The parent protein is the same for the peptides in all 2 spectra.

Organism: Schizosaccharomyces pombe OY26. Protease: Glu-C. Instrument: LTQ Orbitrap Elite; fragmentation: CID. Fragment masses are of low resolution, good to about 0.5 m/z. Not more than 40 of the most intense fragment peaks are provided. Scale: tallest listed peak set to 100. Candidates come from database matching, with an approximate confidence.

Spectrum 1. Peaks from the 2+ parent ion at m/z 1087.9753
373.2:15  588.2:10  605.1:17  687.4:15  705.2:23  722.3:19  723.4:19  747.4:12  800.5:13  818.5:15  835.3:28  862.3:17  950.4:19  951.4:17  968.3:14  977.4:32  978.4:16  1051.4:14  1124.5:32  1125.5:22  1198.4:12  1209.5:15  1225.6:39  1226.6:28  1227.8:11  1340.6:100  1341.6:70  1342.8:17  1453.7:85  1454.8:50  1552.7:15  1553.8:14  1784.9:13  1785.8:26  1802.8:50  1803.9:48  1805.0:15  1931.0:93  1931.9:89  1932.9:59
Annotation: 1340.6 = y11 | 1931.0 = b16 | 1931.9 = b16 isotope | 1453.7 = y12 | 1341.6 = y11 isotope | 1802.8 = b15 | 1454.8 = y12 isotope | 1803.9 = b15 isotope | 1225.6 = y10 | 1124.5 = y9 | 977.4 = y8 | 835.3 = b7 | 1226.6 = y10 isotope | 1785.8 = b15-NH3 | 705.2 = b6-NH3 | 1125.5 = y9 isotope | 950.4 = b8 | 722.3 = b6 | 862.3 = y7 | 605.1 = b5-H2O | 978.4 = y8 isotope | 373.2 = y3 | 1552.7 = y13 | 818.5 = b7-NH3 | 1553.8 = y13 isotope | 1051.4 = b9 | 747.4 = y6 | 1198.4 = b10
Peptide call: TNYDEVIDTFDDM[+15.9949]NLKPE
Certainty: high

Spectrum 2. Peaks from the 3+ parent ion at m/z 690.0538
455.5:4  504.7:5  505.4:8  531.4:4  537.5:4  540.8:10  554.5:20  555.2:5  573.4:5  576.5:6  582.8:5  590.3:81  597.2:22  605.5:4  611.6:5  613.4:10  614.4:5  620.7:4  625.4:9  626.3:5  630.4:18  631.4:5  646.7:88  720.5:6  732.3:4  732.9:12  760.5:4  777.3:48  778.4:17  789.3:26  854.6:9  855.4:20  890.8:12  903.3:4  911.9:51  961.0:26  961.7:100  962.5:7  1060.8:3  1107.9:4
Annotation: 961.7 = y9 | 646.7 = b12²⁺ | 590.3 = b11²⁺ | 911.9 = b17²⁺ | 777.3 = y7 | 789.3 = b15²⁺ | 961.0 = b18²⁺ | 554.5 = b5 or b10²⁺ | 778.4 = y7 isotope | 890.8 = y8 | 854.6 = b16²⁺ | 962.5 = y9 isotope | 720.5 = y6 | 760.5 = y7-NH3 | 605.5 = y5 | 455.5 = b8²⁺ | 1107.9 = b10 | 537.5 = b5-NH3 | 1060.8 = y10
Peptide call: LAQQIQKVVVALGDLMNVE
Certainty: high

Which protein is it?
ATP-dependent RNA helicase eIF4A (tif1, P47943).

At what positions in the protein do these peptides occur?
TNYDEVIDTFDDMNLKPE (12-29), LAQQIQKVVVALGDLMNVE (99-117).

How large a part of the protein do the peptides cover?
37 of the 392 residues, or 9%.